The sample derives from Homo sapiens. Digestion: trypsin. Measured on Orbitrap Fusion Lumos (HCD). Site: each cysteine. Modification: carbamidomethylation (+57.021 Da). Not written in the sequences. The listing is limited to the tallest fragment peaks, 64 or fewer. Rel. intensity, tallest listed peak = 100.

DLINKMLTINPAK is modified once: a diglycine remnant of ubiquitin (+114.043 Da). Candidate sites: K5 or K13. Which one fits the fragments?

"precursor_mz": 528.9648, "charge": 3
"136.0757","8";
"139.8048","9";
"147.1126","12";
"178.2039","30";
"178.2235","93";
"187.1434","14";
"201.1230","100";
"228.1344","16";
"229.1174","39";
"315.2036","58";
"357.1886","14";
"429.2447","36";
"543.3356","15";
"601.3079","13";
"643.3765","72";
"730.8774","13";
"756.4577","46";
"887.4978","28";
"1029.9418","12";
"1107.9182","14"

The modification is placed on K5, which gives DLINK(gg)MLTINPAK. ion(s): y3+ at 315.2036, y6+ at 643.3765 and y7+ at 756.4577 | fits: K5 | does not fit: K13.

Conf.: 99%
Peak labels: y1+ = 147.1126, y3+ = 315.2036, y4+ = 429.2447, y6+ = 643.3765, y7+ = 756.4577, y8+ = 887.4978, b2+ = 229.1174, a2+ = 201.1230, int(IN) = 228.1344, int(NK(gg)) = 357.1886, int(INK(gg)M) = 601.3079